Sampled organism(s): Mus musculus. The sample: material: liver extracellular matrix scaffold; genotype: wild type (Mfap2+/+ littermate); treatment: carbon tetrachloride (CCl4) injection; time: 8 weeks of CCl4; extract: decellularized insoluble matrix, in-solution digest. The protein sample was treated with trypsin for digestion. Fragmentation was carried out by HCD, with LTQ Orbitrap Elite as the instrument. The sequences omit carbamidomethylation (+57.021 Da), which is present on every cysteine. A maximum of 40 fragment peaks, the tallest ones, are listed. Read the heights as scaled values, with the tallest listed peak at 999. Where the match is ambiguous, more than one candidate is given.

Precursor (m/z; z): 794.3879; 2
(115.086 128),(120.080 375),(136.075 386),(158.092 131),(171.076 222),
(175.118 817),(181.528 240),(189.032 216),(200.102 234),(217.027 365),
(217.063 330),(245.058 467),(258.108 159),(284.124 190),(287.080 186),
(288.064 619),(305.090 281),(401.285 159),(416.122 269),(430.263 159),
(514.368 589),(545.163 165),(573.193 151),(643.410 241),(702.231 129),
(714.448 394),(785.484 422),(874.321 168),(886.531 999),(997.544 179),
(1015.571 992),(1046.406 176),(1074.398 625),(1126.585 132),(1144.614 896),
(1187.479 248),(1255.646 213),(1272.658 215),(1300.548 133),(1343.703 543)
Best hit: M(+15.99)D(-18.01)AQEETAAEILLR
Assignment confidence: fairly high, 90%
Other contenders: none in contention
Mods: oxidation on M1 and dehydration on D2
Calculated mass: 1586.7610 Da
Mass error: +0.1 ppm
Bonds covered: 11 of 13
Protein's organism: Mus musculus
Measured neutral mass: 1586.761 Da
Assignments: 175.118 (y1), 401.285 (y3), 514.368 (y4), 643.410 (y5), 714.448 (y6), 785.484 (y7), 886.531 (y8), 1015.571 (y9), 1144.614 (y10), 1272.658 (y11), 1343.703 (y12), 245.058 (b2), 573.193 (b5), 702.231 (b6), 874.321 (b8), 1074.398 (b10), 1187.479 (b11), 158.092 (y1-NH3), 1255.646 (y11-NH3), 217.063 (a2), 1046.406 (a10), 200.102 (AQ internal), 258.108 (QE internal)